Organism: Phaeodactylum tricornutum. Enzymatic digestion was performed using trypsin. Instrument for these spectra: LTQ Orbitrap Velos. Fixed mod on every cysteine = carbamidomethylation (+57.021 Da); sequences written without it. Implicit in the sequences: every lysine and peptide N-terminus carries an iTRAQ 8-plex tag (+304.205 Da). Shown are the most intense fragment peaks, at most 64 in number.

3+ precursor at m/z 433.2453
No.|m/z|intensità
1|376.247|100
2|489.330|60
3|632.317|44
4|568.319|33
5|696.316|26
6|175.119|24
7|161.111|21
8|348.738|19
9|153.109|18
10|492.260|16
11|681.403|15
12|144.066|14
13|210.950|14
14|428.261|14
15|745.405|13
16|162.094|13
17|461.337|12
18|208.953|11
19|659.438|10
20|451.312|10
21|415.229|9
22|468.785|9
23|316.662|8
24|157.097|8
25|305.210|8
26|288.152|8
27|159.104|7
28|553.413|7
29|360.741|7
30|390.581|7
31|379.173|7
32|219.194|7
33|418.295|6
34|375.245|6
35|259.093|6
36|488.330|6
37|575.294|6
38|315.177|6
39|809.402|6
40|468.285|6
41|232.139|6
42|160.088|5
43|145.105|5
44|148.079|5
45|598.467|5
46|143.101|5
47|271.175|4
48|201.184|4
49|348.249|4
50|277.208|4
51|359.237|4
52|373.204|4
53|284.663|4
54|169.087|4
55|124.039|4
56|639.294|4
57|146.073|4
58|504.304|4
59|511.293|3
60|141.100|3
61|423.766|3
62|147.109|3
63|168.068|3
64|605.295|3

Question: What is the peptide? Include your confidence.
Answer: AILGM[+15.9949]LM[+15.9949]GR
Est. probability: 0.99

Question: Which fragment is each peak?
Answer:
m/z 175.119: y1
m/z 232.139: y2
m/z 305.210: whole tag
m/z 315.177: y3-CH4SO
m/z 348.249: a1
m/z 376.247: b1
m/z 379.173: y3
m/z 428.261: y4-CH4SO
m/z 461.337: a2
m/z 489.330: b2
m/z 492.260: y4
m/z 575.294: y5-CH4SO
m/z 632.317: y6-CH4SO
m/z 639.294: y5
m/z 659.438: b4
m/z 696.316: y6
m/z 745.405: y7-CH4SO
m/z 809.402: y7

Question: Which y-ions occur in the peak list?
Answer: y1, y2, y3, y4, y5, y6 and y7.

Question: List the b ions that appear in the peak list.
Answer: b1, b2 and b4.